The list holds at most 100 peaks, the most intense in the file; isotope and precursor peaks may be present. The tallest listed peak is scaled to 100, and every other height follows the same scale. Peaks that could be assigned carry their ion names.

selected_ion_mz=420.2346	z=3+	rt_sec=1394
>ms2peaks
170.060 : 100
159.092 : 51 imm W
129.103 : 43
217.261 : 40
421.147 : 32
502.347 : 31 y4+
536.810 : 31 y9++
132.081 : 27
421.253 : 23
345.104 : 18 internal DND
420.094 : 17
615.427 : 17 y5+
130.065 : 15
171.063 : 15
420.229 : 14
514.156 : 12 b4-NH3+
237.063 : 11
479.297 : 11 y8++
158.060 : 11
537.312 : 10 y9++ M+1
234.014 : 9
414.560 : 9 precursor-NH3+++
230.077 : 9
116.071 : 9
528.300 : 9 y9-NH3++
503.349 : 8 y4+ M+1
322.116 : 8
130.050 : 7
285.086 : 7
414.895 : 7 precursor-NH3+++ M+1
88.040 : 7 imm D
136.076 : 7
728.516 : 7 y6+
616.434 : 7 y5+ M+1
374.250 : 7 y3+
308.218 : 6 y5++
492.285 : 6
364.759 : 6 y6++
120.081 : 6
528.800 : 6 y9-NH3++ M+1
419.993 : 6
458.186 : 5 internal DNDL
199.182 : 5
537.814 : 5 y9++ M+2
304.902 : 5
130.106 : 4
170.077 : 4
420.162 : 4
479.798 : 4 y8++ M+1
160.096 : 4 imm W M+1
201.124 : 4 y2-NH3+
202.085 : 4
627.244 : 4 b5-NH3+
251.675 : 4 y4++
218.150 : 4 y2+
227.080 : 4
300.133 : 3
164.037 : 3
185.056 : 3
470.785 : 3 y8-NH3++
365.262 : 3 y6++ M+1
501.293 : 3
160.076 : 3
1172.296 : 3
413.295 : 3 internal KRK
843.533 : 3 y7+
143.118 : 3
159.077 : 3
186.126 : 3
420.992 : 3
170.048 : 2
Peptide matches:
1. WDNDLIKRKA (confidence 99%)
Mods: none; Monoisotopic mass: 1257.6830 Da; Mass error: -0.8 ppm; Matched intensity: 39%; Backbone bonds with an ion: 8 of 9; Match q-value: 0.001; Protein: Uncharacterized protein (HERILL_LOCUS9929, A0A7R8UUB4); Residues: 121-130; Neutral mass: 1257.682 Da; Residues the ladder does not order: K9-A10

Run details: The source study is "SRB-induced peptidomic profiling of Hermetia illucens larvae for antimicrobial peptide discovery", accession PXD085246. The sample was taken from Hermetia illucens. The study looks for antimicrobial peptides that black soldier fly larvae make when challenged with the sulfate-reducing bacterium Desulfovibrio vulgaris. Fifth-instar larvae injected with D. vulgaris were compared with untreated control larvae by peptidomics, and upregulated peptides were screened as antimicrobial candidates. A protease was not used on the sample before the peptides were measured. Spectra were acquired by HCD fragmentation; the instrument was Q Exactive HF-X.